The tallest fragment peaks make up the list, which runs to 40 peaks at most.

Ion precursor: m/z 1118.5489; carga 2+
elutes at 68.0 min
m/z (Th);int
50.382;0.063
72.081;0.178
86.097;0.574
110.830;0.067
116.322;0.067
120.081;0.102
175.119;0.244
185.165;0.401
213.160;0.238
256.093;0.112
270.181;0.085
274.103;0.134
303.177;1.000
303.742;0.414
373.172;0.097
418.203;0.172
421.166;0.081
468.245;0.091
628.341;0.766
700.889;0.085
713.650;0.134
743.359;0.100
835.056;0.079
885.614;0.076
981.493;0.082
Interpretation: IVGSEFANAFTELNDPIDQR - highly likely
PTMs: none
Formula: C98H150N26O34
Theoretical neutral mass: 2235.0808 Da
Mass error: +1.1 ppm
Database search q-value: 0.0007
Source protein: Lysine--tRNA ligase (lysS, A0ABN9YSJ0)
Protein positions: 409-428
Protein's organism: Fructobacillus tropaeoli
Measured neutral mass: 2235.083 Da
Termini: one end was not made by the enzyme
Order taken from the database: I1-V2, S4-D15, P16-I17
Fragment assignments: 175.119 y1, 303.177 y2, 418.203 y3, 628.341 y5, 213.160 b2, 270.181 b3, 468.245 b5-H2O, 185.165 a2, 256.093 int. GSE-H2O, 274.103 int. GSE, 373.172 int. VGSE, 72.081 imm V, 86.097 imm L/I, 120.081 imm F

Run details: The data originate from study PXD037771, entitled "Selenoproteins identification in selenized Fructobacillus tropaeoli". Origin (species): Fructobacillus tropaeoli. Recorded for this sample: strain: CRL 2034; material: cell-free extract; medium: MRSf; time: 24 h growth; extract: size-exclusion chromatography selenium peak fraction, trypsin digest. Protease used: trypsin. MS instrument: Q Exactive HF | fragmentation: HCD.